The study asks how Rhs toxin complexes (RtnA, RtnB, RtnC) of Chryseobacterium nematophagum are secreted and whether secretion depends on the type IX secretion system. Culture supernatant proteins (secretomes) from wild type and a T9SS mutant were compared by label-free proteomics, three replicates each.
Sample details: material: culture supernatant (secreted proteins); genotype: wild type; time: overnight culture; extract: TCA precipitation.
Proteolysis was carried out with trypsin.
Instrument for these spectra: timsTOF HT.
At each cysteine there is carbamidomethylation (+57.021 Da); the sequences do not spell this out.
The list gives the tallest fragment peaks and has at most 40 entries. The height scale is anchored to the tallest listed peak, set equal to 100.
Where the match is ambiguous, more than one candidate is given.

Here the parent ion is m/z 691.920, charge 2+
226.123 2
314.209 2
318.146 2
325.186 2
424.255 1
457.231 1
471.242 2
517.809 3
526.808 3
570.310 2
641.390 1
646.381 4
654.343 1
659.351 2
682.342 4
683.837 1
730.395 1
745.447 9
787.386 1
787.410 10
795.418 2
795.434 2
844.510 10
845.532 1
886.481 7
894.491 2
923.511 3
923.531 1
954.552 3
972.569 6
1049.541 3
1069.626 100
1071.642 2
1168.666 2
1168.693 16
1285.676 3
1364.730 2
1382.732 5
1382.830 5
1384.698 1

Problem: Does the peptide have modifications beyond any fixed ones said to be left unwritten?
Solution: Modifications to report: none.

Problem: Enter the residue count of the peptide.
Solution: A total of 12 residues.

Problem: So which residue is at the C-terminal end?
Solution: K, that is, lysine.

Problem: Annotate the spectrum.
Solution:
m/z 314.209: b3
m/z 325.186: int(VPQ)
m/z 424.255: int(VPQV)
m/z 457.231: int(VVEE)
m/z 471.242: int(VEEL)
m/z 526.808: y9-NH3++
m/z 641.390: y11++
m/z 646.381: y5
m/z 682.342: int(PQVVEE)
m/z 745.447: y6
m/z 844.510: y7
m/z 954.552: y8-H2O
m/z 972.569: y8
m/z 1069.626: y9
m/z 1168.693: y10
m/z 1382.830: p

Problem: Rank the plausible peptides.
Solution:
  TLVPQVVEELKK (99%)

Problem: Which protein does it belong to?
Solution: methylmalonyl-CoA mutase (D1631_04210, A0A3M7TDW9), residues 644 to 655 (not unique: other genes encoding it, 1).